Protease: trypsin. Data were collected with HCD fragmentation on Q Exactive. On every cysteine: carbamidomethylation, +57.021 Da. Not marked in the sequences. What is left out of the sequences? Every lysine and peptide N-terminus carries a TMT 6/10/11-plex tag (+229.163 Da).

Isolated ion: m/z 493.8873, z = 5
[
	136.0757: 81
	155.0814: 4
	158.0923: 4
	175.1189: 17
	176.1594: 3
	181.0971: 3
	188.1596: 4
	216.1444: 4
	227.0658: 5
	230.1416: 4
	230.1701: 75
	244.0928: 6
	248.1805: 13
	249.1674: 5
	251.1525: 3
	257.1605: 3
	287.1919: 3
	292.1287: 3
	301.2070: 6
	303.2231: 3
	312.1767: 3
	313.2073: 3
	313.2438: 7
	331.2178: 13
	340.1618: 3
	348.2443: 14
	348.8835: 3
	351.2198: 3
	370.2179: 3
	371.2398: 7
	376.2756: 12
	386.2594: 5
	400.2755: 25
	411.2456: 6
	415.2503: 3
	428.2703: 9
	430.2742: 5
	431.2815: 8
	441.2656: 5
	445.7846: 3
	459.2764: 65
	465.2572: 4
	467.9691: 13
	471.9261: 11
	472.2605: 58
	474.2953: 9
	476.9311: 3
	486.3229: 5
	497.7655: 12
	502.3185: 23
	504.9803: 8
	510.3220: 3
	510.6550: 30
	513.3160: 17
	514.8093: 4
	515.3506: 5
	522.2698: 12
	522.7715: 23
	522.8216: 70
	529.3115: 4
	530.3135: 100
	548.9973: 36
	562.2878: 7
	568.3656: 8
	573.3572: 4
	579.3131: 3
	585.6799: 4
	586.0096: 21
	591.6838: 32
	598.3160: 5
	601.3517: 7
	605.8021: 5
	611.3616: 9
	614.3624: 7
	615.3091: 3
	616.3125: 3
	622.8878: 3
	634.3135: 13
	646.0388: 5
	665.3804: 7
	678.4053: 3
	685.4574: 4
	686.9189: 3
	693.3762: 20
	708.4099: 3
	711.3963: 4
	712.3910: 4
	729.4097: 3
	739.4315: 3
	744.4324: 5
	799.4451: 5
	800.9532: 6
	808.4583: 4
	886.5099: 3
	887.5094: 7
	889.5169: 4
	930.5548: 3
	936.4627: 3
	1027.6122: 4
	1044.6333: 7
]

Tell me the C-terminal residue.
Residue: lysine (K).

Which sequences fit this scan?
  TQAYQDQKPGTSGLRK (confidence 99%)

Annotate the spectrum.
376.28 y1
445.78 y6++
474.30 y7++
1044.63 y8
522.82 y8++
348.88 y8+++
467.97 y9+++
510.66 y10+++
549.00 y11+++
591.68 y12+++
646.04 y13+++
331.22 b1
459.28 b2
530.31 b3
693.38 b4
936.46 b6
711.40 b8++
515.35 y2-NH3
685.46 y4-NH3
386.26 y5-H2O++
930.55 y7-NH3
1027.61 y8-NH3
441.27 b2-H2O
303.22 a1
431.28 a2
502.32 a3
665.38 a4
155.08 int(PG)
244.09 int(QD)
292.13 int(YQ)
486.32 int(QK)
601.35 int(DQK)
729.41 int(QDQK)
136.08 imm Y
230.17 intact tag

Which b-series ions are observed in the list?
b1, b2, b3, b4, b6 and b8.

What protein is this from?
Phosphoglucomutase-1 (PGM1, P36871), residues 9 to 24.

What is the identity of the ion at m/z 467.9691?
m/z 467.9691 corresponds to y9+++, i.e. the last 9 residues (KPGTSGLRK), charge 3+.

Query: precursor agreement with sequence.
Taking 493.8874 as the calculated m/z, the error equals -0.2 ppm.